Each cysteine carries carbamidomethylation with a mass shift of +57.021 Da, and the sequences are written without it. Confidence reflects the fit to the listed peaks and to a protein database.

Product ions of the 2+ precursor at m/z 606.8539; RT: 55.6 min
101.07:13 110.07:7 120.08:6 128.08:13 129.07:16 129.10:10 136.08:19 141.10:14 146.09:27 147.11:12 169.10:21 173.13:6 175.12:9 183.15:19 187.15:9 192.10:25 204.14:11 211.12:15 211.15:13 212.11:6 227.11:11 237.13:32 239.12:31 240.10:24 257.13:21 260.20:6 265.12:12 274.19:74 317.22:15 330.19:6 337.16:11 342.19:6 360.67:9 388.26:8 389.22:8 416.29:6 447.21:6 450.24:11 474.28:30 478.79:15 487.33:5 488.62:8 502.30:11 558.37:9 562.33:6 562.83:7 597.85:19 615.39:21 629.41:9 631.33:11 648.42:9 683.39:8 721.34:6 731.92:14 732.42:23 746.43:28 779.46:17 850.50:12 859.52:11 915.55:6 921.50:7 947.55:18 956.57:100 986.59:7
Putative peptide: QQPLMLLDVR [very high]
Modifications: none
Formula: C53H93N15O15S
Precursor error: +19.5 ppm
Share of listed intensity explained: 47%
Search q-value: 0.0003
Precursor neutral mass: 1211.693 Da
Order taken from the database: none
Peak annotations: 175.12 -> y1, 274.19 -> y2, 389.22 -> y3, 502.30 -> y4, 615.39 -> y5, 746.43 -> y6, 859.52 -> y7, 956.57 -> y8, 478.79 -> y8(2+), 257.13 -> b2, 239.12 -> b2-18, 240.10 -> b2-17, 337.16 -> b3-17, 450.24 -> b4-17, 921.50 -> b8-18, 101.07 -> a1, 597.85 -> precursor-18(2+), 183.15 -> int. PL-28, 211.15 -> int. PL, 342.19 -> int. PLM, 683.39 -> int. PLMLLD
Apparently also in the isolation window: YTPAMFIAIGK/2 at m/z 606.34, with 147.11 -> y1, 204.14 -> y2, 265.12 -> b2, 317.22 -> y3, 388.26 -> y4, 648.42 -> y6, 779.46 -> y7, 850.50 -> y8, 947.55 -> y9

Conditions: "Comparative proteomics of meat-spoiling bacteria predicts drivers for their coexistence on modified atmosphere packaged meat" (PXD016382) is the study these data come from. Experimental condition: material: bacterial cells; medium: meat simulation medium; time: exponential growth phase. Digestion enzyme: trypsin. Setup: Q Exactive HF-X, HCD.